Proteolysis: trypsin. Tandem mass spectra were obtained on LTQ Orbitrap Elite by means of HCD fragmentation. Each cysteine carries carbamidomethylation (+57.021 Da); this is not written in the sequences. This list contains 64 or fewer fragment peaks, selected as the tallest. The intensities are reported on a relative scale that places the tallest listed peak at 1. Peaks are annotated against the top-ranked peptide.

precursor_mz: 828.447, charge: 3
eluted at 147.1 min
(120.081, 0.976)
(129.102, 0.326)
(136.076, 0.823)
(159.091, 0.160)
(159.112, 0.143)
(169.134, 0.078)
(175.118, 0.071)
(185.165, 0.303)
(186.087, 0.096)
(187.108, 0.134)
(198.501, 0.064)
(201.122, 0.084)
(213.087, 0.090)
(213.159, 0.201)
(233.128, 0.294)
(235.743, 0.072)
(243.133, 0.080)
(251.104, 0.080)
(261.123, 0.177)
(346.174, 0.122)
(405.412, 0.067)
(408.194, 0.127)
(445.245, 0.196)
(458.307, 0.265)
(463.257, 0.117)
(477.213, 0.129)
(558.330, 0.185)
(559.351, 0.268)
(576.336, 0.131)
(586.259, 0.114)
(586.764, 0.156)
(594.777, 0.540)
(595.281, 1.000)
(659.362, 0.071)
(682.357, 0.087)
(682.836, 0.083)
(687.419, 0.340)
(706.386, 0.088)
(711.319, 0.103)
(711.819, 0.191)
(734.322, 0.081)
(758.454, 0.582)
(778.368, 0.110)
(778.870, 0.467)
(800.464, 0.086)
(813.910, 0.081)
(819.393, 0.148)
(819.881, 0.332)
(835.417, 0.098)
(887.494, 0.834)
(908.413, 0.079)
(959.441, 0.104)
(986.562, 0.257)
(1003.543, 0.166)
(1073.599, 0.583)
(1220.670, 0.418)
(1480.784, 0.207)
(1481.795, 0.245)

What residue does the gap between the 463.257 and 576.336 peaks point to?
The spacing comes out at 113.079. That corresponds to leucine or isoleucine (L/I), residue mass 113.084.

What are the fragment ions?
| m/z | ion |
|---|---|
| 120.081 | F immonium |
| 887.494 | y8 |
| 136.076 | Y immonium |
| 1073.599 | y10 |
| 758.454 | y7 |
| 1220.670 | y11 |
| 687.419 | y6 |
| 185.165 | a2 |
| 233.128 | int(PY-CO) |
| 559.351 | y5 |
| 458.307 | y4 |
| 986.562 | y9 |
| 1481.795 | y13 13C |
| 1480.784 | y13 |
| 213.159 | b2 |
| 445.245 | b4-H2O |
| 558.330 | b5-H2O |
| 261.123 | int(PY) |
| 1003.543 | b9 |
| 159.112 | int(SV-CO) |
| 187.108 | int(SV) |
| 576.336 | b5 |
| 408.194 | int(PYF) |
| 463.257 | b4 |
| 186.087 | int(GQ) |
| 800.464 | b7-H2O |
| 201.122 | int(SI) |
| 243.133 | int(LE) |
| 251.104 | int(YS) |
| 175.118 | y1 |

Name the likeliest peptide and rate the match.
LVYSILEGQPYFSVEAQTGIIR (99%)

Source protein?
Cadherin-11 (CDH11, P55287), residues 197 to 218.

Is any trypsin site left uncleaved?
Zero.

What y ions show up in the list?
y1, y4, y5, y6, y7, y8, y9, y10, y11 and y13.

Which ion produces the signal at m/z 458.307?
The signal at m/z 458.307 corresponds to y4, namely the last 4 residues (GIIR), charge 1+.